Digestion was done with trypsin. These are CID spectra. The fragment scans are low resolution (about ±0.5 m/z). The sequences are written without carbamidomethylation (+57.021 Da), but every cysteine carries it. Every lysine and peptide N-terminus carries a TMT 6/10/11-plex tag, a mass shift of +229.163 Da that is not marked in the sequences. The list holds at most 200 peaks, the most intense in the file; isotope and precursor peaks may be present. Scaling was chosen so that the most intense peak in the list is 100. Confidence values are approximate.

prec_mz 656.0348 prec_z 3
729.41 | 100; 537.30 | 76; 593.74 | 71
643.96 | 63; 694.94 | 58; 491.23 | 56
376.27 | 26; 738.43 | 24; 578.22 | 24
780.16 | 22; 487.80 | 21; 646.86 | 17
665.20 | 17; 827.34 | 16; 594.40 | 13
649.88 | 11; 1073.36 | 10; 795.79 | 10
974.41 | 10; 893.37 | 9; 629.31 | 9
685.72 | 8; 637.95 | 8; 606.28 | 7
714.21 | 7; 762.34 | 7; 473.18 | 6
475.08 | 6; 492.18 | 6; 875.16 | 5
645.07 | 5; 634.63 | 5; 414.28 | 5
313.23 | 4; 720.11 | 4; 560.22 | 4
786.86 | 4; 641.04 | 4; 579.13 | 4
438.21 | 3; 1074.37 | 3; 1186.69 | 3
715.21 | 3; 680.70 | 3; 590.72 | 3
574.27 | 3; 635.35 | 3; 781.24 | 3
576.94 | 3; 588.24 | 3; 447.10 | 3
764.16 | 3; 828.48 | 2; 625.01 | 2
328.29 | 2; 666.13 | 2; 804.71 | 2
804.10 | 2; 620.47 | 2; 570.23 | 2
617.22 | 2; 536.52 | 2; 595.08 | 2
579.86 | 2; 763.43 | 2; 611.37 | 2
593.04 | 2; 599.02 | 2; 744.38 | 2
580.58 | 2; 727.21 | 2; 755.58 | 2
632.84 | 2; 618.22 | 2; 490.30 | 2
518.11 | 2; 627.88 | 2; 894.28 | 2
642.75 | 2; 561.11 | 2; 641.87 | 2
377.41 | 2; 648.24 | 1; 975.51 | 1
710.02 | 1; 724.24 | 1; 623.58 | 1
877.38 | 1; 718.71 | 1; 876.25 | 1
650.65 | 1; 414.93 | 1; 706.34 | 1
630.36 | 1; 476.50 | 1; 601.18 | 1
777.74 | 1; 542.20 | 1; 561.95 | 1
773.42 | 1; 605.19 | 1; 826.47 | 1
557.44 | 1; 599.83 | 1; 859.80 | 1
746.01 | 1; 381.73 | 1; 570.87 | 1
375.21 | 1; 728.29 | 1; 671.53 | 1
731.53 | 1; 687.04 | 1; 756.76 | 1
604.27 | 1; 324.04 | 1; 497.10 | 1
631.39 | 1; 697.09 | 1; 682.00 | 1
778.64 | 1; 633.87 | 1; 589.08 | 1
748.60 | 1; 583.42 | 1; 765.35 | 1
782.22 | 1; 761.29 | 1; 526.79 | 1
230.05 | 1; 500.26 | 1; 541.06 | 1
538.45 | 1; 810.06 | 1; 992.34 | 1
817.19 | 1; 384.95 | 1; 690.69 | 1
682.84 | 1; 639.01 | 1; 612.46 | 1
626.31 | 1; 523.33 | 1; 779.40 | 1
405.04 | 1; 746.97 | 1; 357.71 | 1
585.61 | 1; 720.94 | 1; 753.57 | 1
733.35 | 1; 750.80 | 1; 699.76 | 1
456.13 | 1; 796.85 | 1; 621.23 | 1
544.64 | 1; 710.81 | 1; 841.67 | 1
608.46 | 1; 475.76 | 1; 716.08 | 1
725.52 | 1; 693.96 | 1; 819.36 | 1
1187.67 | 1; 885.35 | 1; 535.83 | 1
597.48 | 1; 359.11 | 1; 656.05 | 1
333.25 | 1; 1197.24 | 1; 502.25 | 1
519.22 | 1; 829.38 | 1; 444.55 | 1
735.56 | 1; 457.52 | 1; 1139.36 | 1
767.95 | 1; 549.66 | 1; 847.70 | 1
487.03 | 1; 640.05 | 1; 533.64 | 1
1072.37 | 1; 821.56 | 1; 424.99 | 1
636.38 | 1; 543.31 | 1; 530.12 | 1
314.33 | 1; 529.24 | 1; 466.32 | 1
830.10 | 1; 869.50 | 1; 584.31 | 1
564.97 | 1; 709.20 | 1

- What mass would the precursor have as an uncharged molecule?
  The expression (m/z − 1.00728) × 3 evaluates to 1965.083 Da.

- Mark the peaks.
  376.27 -> y1+ +K; 491.23 -> y2+ +D; 578.22 -> y3+ +S; 665.20 -> y4+ +S; 780.16 -> y5+ +D; 893.37 -> y6+ +I; 447.10 -> y6++; 570.23 -> y8++ +FV; 714.21 -> b5+; 827.34 -> b6+ +I; 974.41 -> b7+ +F; 1073.36 -> b8+ +V; 537.30 -> b8++; 1186.69 -> b9+ +I; 593.74 -> b9++; 694.94 -> b11++ +DS; 738.43 -> b12++ +S; 795.79 -> b13++ +D; 473.18 -> y2-H2O+; 560.22 -> y3-H2O+; 762.34 -> y5-H2O+; 729.41 -> b12-H2O++; 487.80 -> b7++ or y7-H2O++; 649.88 -> precursor-H2O+++; 377.41 -> y1+ M+1; 492.18 -> y2+ M+1; 561.11 -> y3-H2O+ M+1; 579.13 -> y3+ M+1; 666.13 -> y4+ M+1; 715.21 -> b5+ M+1; 763.43 -> y5-H2O+ M+1; 781.24 -> y5+ M+1; 828.48 -> b6+ M+1; 894.28 -> y6+ M+1; 975.51 -> b7+ M+1; 1074.37 -> b8+ M+1; 1187.67 -> b9+ M+1

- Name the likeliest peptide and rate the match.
  DGQAIIFVIDSSDK
Certainty: very high, 99%

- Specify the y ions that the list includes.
  y1, y2, y3, y4, y5, y6 and y8.

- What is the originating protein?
  ADP-ribosylation factor-like protein 6 (Arl6, O88848), residues 86 to 99.